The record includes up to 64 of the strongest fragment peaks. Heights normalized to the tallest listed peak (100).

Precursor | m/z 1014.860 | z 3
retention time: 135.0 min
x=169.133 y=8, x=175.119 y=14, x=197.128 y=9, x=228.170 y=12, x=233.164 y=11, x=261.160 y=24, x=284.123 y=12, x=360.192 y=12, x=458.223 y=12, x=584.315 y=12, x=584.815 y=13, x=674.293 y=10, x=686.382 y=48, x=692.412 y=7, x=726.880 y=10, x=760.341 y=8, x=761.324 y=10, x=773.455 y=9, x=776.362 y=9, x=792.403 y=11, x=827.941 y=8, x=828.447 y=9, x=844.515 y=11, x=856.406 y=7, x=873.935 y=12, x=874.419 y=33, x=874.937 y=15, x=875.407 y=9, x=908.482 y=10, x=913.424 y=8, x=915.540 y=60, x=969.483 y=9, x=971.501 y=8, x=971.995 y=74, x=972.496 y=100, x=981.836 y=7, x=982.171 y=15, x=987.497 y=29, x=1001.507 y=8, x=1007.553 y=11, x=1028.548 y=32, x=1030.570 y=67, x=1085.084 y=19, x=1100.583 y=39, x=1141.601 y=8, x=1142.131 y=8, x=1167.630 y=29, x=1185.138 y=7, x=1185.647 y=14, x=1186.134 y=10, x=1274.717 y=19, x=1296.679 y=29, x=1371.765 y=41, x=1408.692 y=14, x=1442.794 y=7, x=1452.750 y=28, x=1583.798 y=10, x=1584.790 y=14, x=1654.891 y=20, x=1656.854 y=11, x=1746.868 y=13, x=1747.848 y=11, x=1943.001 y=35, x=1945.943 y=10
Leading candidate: VKDDSESLLLPVYMGVEHN[Deamidated]AASWLVLR
Confidence: very high, 99%
Monoisotopic mass: 3041.5532 Da
Bond coverage: 18 of 26
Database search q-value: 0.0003
Precursor neutral mass: 3041.558 Da
Residues whose order the peaks leave open: S5-E6, P11-V12, G15-V16, S22-L26
Assigned peaks:
| m/z | ion |
|---|---|
| 972.496 | y17++ M+1 |
| 971.995 | y17++ |
| 1030.570 | y9 |
| 915.540 | y8 |
| 1100.583 | b10 |
| 1943.001 | y17 |
| 874.419 | b8 |
| 1028.548 | y18++ |
| 987.497 | b9 |
| 1167.630 | y10 |
| 1296.679 | b12 |
| 1452.750 | y13 |
| 1085.084 | y19++ |
| 982.171 | y26+++ M+1 |
| 1584.790 | y14 M+1 |
| 1185.647 | y21++ M+1 |
| 175.119 | y1 |
| 584.815 | y10++ M+1 |
| 1746.868 | b16 |
| 360.192 | PVY internal |
| 584.315 | y10++ |
| 228.170 | b2 |
| 873.935 | y15++ |
| 458.223 | b4 |
| 844.515 | y7 |
| 792.403 | y14++ |
| 726.880 | y13++ |
| 674.293 | b6 |
| 761.324 | b7 |
| 1583.798 | y14 |
| 773.455 | y6 |
| 969.483 | b9-H2O |
| 197.128 | PV internal |
| 169.133 | PV-CO internal |
| 1141.601 | y20++ |
| 856.406 | b8-H2O |
| 981.836 | y26+++ |
| 1185.138 | y21++ |

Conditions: Sample conditions: organism: Bdellovibrio bacteriovorus; material: cells; extract: whole cell extract; method: Q Exactive, HCD, 120 min gradient. Protein digestion was performed with trypsin. Fragmentation type: HCD.